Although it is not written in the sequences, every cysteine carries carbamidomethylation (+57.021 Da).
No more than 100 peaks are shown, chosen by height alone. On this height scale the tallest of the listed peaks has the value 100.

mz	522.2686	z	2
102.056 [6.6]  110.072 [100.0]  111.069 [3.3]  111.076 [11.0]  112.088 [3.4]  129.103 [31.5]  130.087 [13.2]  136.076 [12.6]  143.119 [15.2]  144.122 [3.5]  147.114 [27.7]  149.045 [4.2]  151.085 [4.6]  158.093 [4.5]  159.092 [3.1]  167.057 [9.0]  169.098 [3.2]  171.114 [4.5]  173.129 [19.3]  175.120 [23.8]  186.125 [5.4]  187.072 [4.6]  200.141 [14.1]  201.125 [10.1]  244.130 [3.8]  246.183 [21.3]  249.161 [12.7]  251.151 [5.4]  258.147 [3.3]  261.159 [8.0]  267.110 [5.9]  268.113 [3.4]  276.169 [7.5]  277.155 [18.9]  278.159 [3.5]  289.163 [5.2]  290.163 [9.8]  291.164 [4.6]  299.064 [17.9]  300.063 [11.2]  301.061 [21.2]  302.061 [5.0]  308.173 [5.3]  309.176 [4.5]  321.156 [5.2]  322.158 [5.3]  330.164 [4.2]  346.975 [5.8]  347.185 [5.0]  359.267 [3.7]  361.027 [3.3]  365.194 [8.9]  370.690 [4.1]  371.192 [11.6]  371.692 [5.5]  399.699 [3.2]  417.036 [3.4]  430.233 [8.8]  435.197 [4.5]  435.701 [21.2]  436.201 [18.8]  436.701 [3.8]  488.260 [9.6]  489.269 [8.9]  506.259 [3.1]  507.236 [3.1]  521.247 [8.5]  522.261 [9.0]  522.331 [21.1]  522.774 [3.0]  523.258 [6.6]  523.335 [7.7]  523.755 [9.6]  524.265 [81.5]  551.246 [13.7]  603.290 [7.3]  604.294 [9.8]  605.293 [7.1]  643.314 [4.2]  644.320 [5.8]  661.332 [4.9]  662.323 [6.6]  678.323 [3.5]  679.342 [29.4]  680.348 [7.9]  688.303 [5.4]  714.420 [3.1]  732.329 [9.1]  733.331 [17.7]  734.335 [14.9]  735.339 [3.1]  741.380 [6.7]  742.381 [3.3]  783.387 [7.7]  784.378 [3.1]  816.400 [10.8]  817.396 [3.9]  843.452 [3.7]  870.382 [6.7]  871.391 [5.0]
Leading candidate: NLHPAIDNK with a sodium ion in place of a proton (+21.982 Da) (unlocalised), probability 0.90
Protein match: Polyadenylate-binding protein, cytoplasmic and nuclear (PAB1, Q5AI15)
Species: Candida albicans
Peak annotations:
110.072: immonium H
111.076: immonium H 13C
129.103: y1-H2O
130.087: y1-NH3
147.114: y1
200.141: a2
244.130: y2-NH3
261.159: y2
347.185: b3-H2O
365.194: b3
399.699: y7-H2O++
661.332: y6-H2O
662.323: y6-NH3
679.342: y6
680.348: y6 13C
783.387: b7
816.400: y7

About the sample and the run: organism=Candida albicans. The sample: material: isolated mitochondria; extract: FASP trypsin digest. Peptides were produced with trypsin as the protease. Fragmentation by HCD; spectra measured on LTQ Orbitrap Elite.